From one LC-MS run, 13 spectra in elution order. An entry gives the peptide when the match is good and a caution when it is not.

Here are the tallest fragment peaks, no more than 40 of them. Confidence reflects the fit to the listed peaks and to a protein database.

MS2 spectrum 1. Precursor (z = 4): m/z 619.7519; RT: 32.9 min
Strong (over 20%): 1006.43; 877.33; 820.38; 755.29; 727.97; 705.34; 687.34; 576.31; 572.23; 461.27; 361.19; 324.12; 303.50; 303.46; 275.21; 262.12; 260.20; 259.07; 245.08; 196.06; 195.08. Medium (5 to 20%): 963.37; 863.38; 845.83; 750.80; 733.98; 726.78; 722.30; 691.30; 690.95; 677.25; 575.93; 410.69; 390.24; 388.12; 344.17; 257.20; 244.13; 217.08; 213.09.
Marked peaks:
| m/z | ion |
|---|---|
| 259.07 | b_2-H2O+ |
| 275.21 | y_2+ |
| 576.31 | y_5+ |
| 820.38 | y_7+ |
| 461.27 | y_4+ |
| 705.34 | y_6+ |
| 755.29 | b_13-H2O++ |
| 1006.43 | y_9+ |
| 877.33 | b_15-H2O++ |
| 687.34 | y_6-H2O+ |
| 245.08 | internal DE |
| 390.24 | y_3+ |
| 344.17 | y_6-H2O++ |
| 677.25 | b_11-H2O++ |
| 733.98 | y_19+++ |
| 213.09 | b_2-CH4SO+ |
| 575.93 | y_15+++ |
| 388.12 | b_3-H2O+ |
| 690.95 | y_18+++ |
| 217.08 | internal TD |
| 726.78 | b_12-H2O++ |
| 244.13 | internal DK |
| 863.38 | y_15++ |
| 750.80 | y_13++ |
| 257.20 | y_2-H2O+ |
| 410.69 | y_7++ |
Hits: {"EM[+15.9949]ETDEPKIEDVGEDEDADKK + a calcium ion in place of two protons (+37.947 Da) (site open)": "fairly confident, 90%"}

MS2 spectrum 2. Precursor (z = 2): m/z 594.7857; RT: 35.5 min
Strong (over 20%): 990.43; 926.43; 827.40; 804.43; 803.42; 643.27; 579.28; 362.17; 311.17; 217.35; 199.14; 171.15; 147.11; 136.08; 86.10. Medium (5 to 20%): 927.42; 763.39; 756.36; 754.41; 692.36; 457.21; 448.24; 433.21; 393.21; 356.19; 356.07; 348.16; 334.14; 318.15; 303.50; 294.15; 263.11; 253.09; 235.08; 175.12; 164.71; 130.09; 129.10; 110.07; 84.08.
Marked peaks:
| m/z | ion |
|---|---|
| 171.15 | a_2+ |
| 990.43 | y_8+ |
| 926.43 | y_8-CH4SO+ |
| 362.17 | b_3+ |
| 643.27 | y_5+ |
| 827.40 | y_7+ |
| 199.14 | b_2+ |
| 579.28 | y_5-CH4SO+ |
| 86.10 | immonium L/I |
| 136.08 | immonium Y |
| 147.11 | y_1+ |
| 84.08 | immonium K-NH3 |
| 129.10 | y_1-H2O+ |
| 756.36 | y_6+ |
| 457.21 | y_3+ |
| 692.36 | y_6-CH4SO+ |
| 263.11 | internal VM[+31.9898] |
| 763.39 | y_7-CH4SO+ |
| 334.14 | internal VM[+31.9898]A |
| 294.15 | y_2+ |
| 130.09 | y_1-NH3+ |
| 433.21 | b_4+ |
| 235.08 | internal M[+31.9898]A |
| 348.16 | internal M[+31.9898]AL |
| 393.21 | y_3-CH4SO+ |
Hits: {"VVM[+31.9898]ALGEYM[+15.9949]K": "fairly confident, 90%"}

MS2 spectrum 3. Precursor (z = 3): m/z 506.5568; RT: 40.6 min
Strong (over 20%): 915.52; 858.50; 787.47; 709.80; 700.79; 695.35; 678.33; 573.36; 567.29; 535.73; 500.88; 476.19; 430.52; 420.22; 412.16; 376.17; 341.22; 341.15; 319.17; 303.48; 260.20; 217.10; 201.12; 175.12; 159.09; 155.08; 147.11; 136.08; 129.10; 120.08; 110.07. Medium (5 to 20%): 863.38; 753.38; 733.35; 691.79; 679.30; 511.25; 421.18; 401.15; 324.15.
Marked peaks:
| m/z | ion |
|---|---|
| 567.29 | y_5+ |
| 420.22 | y_4+ |
| 695.35 | y_6+ |
| 678.33 | y_6-NH3+ |
| 319.17 | y_3+ |
| 709.80 | y_12++ |
| 175.12 | y_1+ |
| 120.08 | immonium F |
| 201.12 | a_2+ |
| 430.52 | y_11+++ |
| 700.79 | y_12-H2O++ |
| 500.88 | prec-NH3+++ |
Hits: {"VEQALEDQFTSGR + a calcium ion in place of two protons (+37.947 Da) (site open)": "fairly confident, 90%"}

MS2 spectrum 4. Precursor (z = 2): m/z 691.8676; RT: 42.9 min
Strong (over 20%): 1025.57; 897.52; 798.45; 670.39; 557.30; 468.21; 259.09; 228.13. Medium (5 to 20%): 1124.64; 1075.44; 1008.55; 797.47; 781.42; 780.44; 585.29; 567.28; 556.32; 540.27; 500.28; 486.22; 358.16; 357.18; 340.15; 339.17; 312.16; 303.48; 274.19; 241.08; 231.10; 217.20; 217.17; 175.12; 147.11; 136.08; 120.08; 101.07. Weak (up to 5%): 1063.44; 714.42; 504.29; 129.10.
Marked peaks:
| m/z | ion |
|---|---|
| 798.45 | y_7+ |
| 557.30 | y_5+ |
| 897.52 | y_8+ |
| 670.39 | y_6+ |
| 1025.57 | y_9+ |
| 259.09 | b_2+ |
| 228.13 | internal VQ |
| 468.21 | b_4-H2O+ |
| 340.15 | b_3-H2O+ |
| 500.28 | y_4+ |
| 274.19 | y_2+ |
| 1124.64 | y_10+ |
| 339.17 | internal EVQ-H2O |
| 486.22 | b_4+ |
| 241.08 | b_2-H2O+ |
| 781.42 | y_7-NH3+ |
| 175.12 | y_1+ |
| 1008.55 | y_9-NH3+ |
| 567.28 | b_5-H2O+ |
| 357.18 | internal EVQ |
| 101.07 | immonium Q |
| 231.10 | a_2+ |
| 585.29 | b_5+ |
| 358.16 | b_3+ |
| 540.27 | y_5-NH3+ |
Hits: {"EEVQVQLGPQ[+0.9840]VR": "confident, 98%"}

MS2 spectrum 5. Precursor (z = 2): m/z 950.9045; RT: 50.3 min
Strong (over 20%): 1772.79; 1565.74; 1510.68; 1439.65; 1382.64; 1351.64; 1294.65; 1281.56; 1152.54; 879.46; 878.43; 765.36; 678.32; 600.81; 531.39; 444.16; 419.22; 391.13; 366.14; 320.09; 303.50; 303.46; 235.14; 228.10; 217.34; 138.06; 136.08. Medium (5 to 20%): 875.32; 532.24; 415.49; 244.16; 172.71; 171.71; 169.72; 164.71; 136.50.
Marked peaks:
| m/z | ion |
|---|---|
| 1439.65 | y_13+ |
| 765.36 | y_7+ |
| 1510.68 | y_14+ |
| 1152.54 | y_10+ |
| 320.09 | b_3+ |
| 678.32 | y_6+ |
| 391.13 | b_4+ |
| 878.43 | y_8+ |
| 1281.56 | y_11+ |
| 444.16 | b_5-H2O+ |
| 419.22 | y_4+ |
| 1382.64 | y_12+ |
Hits: {"SC[+58.0055]AAAGTEC[+58.0055]LISGW[+15.9949]GNTK": "tentative, 40%"}

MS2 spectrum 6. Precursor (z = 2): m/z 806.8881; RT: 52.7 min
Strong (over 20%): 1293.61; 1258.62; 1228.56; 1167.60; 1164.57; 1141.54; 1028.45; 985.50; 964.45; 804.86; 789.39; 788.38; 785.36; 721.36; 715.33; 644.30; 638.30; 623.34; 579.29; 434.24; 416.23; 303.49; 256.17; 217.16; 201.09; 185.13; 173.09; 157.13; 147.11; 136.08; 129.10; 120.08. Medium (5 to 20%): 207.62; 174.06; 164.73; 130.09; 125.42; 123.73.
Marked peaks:
| m/z | ion |
|---|---|
| 434.24 | y_3+ |
| 185.13 | b_2+ |
| 157.13 | a_2+ |
| 638.30 | y_5+ |
| 1028.45 | y_8+ |
| 1141.54 | y_9+ |
| 1228.56 | y_10+ |
| 147.11 | y_1+ |
| 964.45 | y_8-CH4SO+ |
| 256.17 | b_3+ |
| 785.36 | y_6+ |
| 120.08 | immonium F |
| 1164.57 | y_10-CH4SO+ |
| 173.09 | internal AE-CO |
| 129.10 | y_1-H2O+ |
| 1293.61 | y_11-CH4SO+ |
| 416.23 | y_3-H2O+ |
| 201.09 | internal AE |
| 130.09 | y_1-NH3+ |
Hits: {"ALAESLNEFGM[+15.9949]PW[+3.9949]K": "fairly confident, 90%"}

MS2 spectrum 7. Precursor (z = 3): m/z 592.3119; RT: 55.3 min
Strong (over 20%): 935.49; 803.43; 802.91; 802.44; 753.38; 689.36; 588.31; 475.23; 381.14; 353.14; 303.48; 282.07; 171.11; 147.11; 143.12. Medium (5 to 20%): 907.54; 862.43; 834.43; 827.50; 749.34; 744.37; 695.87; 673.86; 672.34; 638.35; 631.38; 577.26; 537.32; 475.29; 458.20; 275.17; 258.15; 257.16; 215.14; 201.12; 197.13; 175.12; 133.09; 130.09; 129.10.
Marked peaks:
| m/z | ion |
|---|---|
| 143.12 | a_2+ |
| 753.38 | y_14++ |
| 802.91 | y_15++ |
| 171.11 | b_2+ |
| 147.11 | y_1+ |
| 129.10 | y_1-H2O+ |
| 258.15 | y_2-NH3+ |
| 275.17 | y_2+ |
| 257.16 | y_2-H2O+ |
| 749.34 | b_7+ |
| 744.37 | y_14-H2O++ |
| 695.87 | y_13++ |
| 130.09 | y_1-NH3+ |
| 834.43 | a_8+ |
| 631.38 | y_6+ |
| 475.29 | y_4+ |
| 862.43 | b_8+ |
Hits: {"GLVDDLNLPNAGVTVQK plus a sodium ion in place of a proton (+21.982 Da), site not determined": "fairly confident, 90%"}

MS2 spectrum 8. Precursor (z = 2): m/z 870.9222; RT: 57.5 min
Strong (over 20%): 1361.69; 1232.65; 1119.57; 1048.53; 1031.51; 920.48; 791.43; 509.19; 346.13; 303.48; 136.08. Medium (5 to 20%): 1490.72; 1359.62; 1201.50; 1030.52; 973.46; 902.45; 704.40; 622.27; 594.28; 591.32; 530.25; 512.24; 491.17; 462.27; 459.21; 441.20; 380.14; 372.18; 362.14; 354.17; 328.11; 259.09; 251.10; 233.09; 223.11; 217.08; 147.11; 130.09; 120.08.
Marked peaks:
| m/z | ion |
|---|---|
| 1119.57 | y_9+ |
| 1048.53 | y_8+ |
| 920.48 | y_7+ |
| 1232.65 | y_10+ |
| 791.43 | y_6+ |
| 136.08 | immonium Y |
| 1031.51 | y_8-NH3+ |
| 346.13 | internal SEE |
| 509.19 | b_4+ |
| 1361.69 | y_11+ |
| 591.32 | y_4+ |
| 251.10 | b_2+ |
| 362.14 | b_3-H2O+ |
| 462.27 | y_3+ |
| 223.11 | a_2+ |
| 380.14 | b_3+ |
| 233.09 | b_2-H2O+ |
| 259.09 | internal EE |
| 147.11 | y_1+ |
| 459.21 | internal SEEL |
| 704.40 | y_5+ |
| 1490.72 | y_12+ |
| 491.17 | b_4-H2O+ |
| 217.08 | internal SE |
| 1030.52 | y_8-H2O+ |
| 354.17 | internal EEL-H2O |
| 594.28 | a_5+ |
| 130.09 | y_1-NH3+ |
| 622.27 | b_5+ |
| 902.45 | y_7-H2O+ |
| 372.18 | internal EEL |
Hits: {"YSEELAQESLEW[+15.9949]IK": "leaning, 75%"}

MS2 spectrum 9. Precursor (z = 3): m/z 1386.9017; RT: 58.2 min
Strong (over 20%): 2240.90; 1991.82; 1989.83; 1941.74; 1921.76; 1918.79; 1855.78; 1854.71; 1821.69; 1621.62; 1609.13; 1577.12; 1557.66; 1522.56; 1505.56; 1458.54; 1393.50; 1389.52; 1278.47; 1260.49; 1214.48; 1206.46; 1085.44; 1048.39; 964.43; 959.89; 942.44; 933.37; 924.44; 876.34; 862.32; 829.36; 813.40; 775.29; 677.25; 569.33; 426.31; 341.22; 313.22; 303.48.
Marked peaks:
| m/z | ion |
|---|---|
| 1918.79 | y_17+ |
| 1522.56 | y_13+ |
| 942.44 | b_9+ |
| 341.22 | b_4+ |
| 1621.62 | y_14+ |
| 1278.47 | y_11+ |
| 933.37 | y_8+ |
| 1989.83 | y_18+ |
| 1393.50 | y_12+ |
| 1821.69 | b_17-H2O+ |
| 959.89 | y_17++ |
| 862.32 | y_7+ |
| 1260.49 | y_11-H2O+ |
| 1577.12 | y_30-CH4SO++ |
| 813.40 | b_8+ |
| 2240.90 | b_22+ |
| 569.33 | b_6+ |
| 1609.13 | y_30++ |
| 313.22 | a_4+ |
| 1048.39 | y_9+ |
| 1214.48 | y_11-CH4SO+ |
| 924.44 | b_9-H2O+ |
| 775.29 | y_6+ |
Hits: {"LGLGIDEDEPMTTDDAQSAGDAPSLVEDTEDASHM[+15.9949]EEVD plus a potassium ion in place of a proton (+37.956 Da), site not determined": "tentative, 40%"}

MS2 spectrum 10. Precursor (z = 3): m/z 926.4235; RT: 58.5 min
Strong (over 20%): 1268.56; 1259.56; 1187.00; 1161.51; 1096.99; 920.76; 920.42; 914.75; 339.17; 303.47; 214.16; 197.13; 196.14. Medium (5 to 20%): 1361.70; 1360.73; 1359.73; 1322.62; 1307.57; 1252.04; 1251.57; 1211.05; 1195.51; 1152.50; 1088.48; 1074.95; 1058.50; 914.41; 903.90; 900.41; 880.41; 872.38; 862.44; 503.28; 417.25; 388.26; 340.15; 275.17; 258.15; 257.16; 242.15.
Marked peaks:
| m/z | ion |
|---|---|
| 920.76 | prec-H2O+++ iso1 |
| 214.16 | a_2+ |
| 1268.56 | y_21++ |
| 920.42 | prec-H2O+++ |
| 1187.00 | b_20-NH3++ |
| 1259.56 | y_21-H2O++ |
| 1096.99 | y_18++ |
| 339.17 | b_3-H2O+ |
| 1161.51 | y_19++ |
| 1195.51 | b_20++ |
| 1211.05 | y_20++ |
| 1088.48 | y_18-NH3++ |
| 388.26 | y_3+ |
| 258.15 | y_2-NH3+ |
| 275.17 | y_2+ |
| 1307.57 | b_22-NH3++ |
| 340.15 | b_3-NH3+ |
| 242.15 | b_2+ |
| 903.90 | y_14++ |
| 503.28 | y_4+ |
| 1152.50 | y_19-H2O++ |
| 257.16 | y_2-H2O+ |
Hits: {"QIDVETVADRNAEYDQFLEDIQK and a calcium ion in place of two protons (+37.947 Da), position not fixed by the fragments": "tentative, 40%"}

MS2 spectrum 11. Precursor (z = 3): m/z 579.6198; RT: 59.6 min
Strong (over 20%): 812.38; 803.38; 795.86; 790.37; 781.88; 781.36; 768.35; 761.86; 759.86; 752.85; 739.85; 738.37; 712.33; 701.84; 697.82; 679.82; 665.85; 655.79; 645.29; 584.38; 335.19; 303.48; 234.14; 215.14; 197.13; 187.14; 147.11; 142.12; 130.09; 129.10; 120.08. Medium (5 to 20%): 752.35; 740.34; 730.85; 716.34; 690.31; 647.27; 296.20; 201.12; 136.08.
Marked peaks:
| m/z | ion |
|---|---|
| 812.38 | y_15++ |
| 187.14 | a_2+ |
| 761.86 | y_14++ |
| 129.10 | y_1-H2O+ |
| 803.38 | y_15-H2O++ |
| 120.08 | immonium F |
| 147.11 | y_1+ |
| 712.33 | y_13++ |
| 130.09 | y_1-NH3+ |
| 197.13 | b_2-H2O+ |
| 215.14 | b_2+ |
| 655.79 | y_12++ |
| 335.19 | y_3+ |
| 752.85 | y_14-H2O++ |
| 234.14 | y_2+ |
| 296.20 | b_3-H2O+ |
| 136.08 | immonium Y |
| 647.27 | y_12-NH3++ |
| 201.12 | internal TV |
Hits: {"ITVLGPYTFSIGDTSK and a calcium ion in place of two protons (+37.947 Da), position not fixed by the fragments": "tentative, 40%"}

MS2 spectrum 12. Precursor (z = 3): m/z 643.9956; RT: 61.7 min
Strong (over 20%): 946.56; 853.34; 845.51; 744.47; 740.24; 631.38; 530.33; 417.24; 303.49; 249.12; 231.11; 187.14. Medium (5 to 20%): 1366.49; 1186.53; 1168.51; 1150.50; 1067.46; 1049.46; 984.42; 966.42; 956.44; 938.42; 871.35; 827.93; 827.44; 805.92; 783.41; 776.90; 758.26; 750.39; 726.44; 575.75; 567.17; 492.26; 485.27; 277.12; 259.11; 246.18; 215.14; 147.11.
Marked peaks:
| m/z | ion |
|---|---|
| 631.38 | y_6+ |
| 417.24 | y_4+ |
| 249.12 | a_2+ |
| 744.47 | y_7+ |
| 530.33 | y_5+ |
| 853.34 | b_7-H2O+ |
| 845.51 | y_8+ |
| 946.56 | y_9+ |
| 187.14 | internal IT-CO |
| 740.24 | b_6-H2O+ |
| 871.35 | b_7+ |
| 966.42 | b_8-H2O+ |
| 1168.51 | b_10-H2O+ |
| 827.44 | y_15++ |
| 215.14 | internal IT |
| 147.11 | y_1+ |
| 984.42 | b_8+ |
| 1186.53 | b_10+ |
| 758.26 | b_6+ |
| 259.11 | b_2-H2O+ |
| 246.18 | y_2+ |
| 956.44 | a_8+ |
| 277.12 | b_2+ |
| 1067.46 | b_9-H2O+ |
| 726.44 | y_7-H2O+ |
Hits: {"EFTDNELITTLTIGNVK with a sodium ion in place of a proton (+21.982 Da) (unlocalised)": "fairly confident, 90%"}

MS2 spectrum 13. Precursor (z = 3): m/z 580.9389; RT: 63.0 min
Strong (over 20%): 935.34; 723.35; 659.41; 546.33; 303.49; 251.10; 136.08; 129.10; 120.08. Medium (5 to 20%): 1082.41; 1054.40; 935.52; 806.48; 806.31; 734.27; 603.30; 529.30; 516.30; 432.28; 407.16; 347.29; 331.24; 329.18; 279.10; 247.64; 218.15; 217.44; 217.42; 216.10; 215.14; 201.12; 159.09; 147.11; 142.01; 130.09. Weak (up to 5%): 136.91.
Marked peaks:
| m/z | ion |
|---|---|
| 251.10 | a_2+ |
| 120.08 | immonium F |
| 546.33 | y_5+ |
| 136.08 | immonium Y |
| 935.34 | b_7+ |
| 723.35 | y_12-NH3++ |
| 659.41 | y_6+ |
| 129.10 | y_1-H2O+ |
| 218.15 | y_2+ |
| 147.11 | y_1+ |
| 806.48 | y_7+ |
| 130.09 | y_1-NH3+ |
| 432.28 | y_4+ |
| 331.24 | y_3+ |
| 935.52 | y_8+ |
| 329.18 | internal INT |
| 1082.41 | b_8+ |
| 216.10 | internal NT |
| 215.14 | internal TL |
| 279.10 | b_2+ |
| 529.30 | y_5-NH3+ |
| 407.16 | b_3+ |
| 201.12 | y_2-NH3+ |
Hits: {"DYQETFEFINTLAK, carrying a sodium ion in place of a proton (+21.982 Da) at an undetermined site": "fairly confident, 90%"}

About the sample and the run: Derived from Drosophila melanogaster. Cells were separated with a subcellular protein fractionation kit with an adapted MNase step, then digested by iST with SP3. Peptides were run on nanoLC C18 with a 50-min gradient and DDA on a Q Exactive HF or Orbitrap Exploris 480. Conditions of this sample: material: cultured cells; medium: Schneider's Drosophila medium; time: 48 h. Digestion protease: trypsin. Acquisition details: instrument Q Exactive HF, fragmentation HCD.